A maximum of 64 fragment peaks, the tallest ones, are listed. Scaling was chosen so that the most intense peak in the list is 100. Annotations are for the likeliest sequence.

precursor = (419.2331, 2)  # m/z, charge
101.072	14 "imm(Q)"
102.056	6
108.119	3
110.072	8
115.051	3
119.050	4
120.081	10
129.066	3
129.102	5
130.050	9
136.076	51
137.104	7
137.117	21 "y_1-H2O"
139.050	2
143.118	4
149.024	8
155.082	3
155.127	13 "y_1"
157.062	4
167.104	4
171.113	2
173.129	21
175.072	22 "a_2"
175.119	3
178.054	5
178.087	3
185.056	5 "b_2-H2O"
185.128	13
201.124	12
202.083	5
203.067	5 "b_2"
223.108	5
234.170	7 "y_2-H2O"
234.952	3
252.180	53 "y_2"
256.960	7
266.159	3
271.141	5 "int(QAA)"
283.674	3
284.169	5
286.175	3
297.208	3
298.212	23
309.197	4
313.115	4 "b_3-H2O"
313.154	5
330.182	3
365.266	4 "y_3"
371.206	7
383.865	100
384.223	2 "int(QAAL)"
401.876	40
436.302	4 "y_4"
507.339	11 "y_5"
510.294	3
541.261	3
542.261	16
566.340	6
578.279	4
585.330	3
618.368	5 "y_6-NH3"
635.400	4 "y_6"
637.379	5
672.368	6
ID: DSQAALPK[Label:13C(6)15N(2)] [almost certain, 99%]
Modifications: a heavy SILAC label on K8
Elemental formula: C29[13C]6H60N8[15N]2O13
Precursor mass error: +4.0 ppm
From protein: Drebrin (DBN1, Q16643)
Residues: 72-79
Observed mass: 836.452 Da
Order not fixed by the main ion series: D1-S2

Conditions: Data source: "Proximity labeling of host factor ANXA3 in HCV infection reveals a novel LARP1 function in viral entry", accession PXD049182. Sample details: organism: Homo sapiens; hepatitis C virus; strain: Huh7.5; material: cell lysate streptavidin pull-down; extract: biotinylated proteins, streptavidin enrichment, in-gel trypsin digest. Peptides were produced with trypsin as the protease. Recorded with HCD fragmentation (instrument: Q Exactive).